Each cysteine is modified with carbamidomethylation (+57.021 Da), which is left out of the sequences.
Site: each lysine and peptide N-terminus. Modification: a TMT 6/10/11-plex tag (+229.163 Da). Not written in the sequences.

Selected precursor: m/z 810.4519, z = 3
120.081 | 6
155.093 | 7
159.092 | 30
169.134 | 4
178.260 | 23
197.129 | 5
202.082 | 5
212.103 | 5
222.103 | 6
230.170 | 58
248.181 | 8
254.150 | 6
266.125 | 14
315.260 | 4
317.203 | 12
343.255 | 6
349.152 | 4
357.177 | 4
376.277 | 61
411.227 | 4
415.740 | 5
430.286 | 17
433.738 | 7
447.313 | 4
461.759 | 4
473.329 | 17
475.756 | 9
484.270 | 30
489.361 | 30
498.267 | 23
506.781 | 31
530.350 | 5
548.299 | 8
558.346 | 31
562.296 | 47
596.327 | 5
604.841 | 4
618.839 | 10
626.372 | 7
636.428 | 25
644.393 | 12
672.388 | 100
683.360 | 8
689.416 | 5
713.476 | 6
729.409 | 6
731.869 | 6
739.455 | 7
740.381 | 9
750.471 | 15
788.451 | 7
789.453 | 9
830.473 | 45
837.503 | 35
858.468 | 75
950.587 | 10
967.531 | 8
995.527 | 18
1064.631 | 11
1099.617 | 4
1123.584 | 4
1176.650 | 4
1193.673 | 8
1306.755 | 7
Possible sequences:
1. SLQNWHQLENLSNFIK | secure
Modifications: only the fixed ones; Monoisotopic mass: 2428.3269 Da; Matched intensity: 75%; Bonds covered: 15 of 15; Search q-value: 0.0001; Stretches of unproven order: none
What each peak is: b4 (672.388); b5 (858.468); y1 (376.277); whole tag (230.170); b7++ (562.296); a5 (830.473); y5 (837.503); b3 (558.346); imm W (159.092); y2 (489.361); y3 (636.428); b6++ (498.267); b6 (995.527); b2 (430.286); y4 (750.471); internal HQ (266.125); a4 (644.393); b1 (317.203); y7 (1064.631); y6 (950.587); b8++ (618.839); b10++ (740.381); b9++ (683.360); a6 (967.531); y8 (1193.673); y9 (1306.755); imm F (120.081); b10-NH3++ (731.869); a3 (530.350); internal SN (202.082); y8-NH3 (1176.650); internal SNF (349.152); b7 (1123.584); internal LEN (357.177)

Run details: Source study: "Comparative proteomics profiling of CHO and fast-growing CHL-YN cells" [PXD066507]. The biological material was derived from Cricetulus griseus. Experimental condition: tmt channels: CHO-K1-IgG cells, CHL-YN-IgG cells, lung tissue (triplicates); fraction: 24. For digestion, trypsin was used. For these measurements the instrument was Orbitrap Fusion Lumos and fragmentation was done by HCD.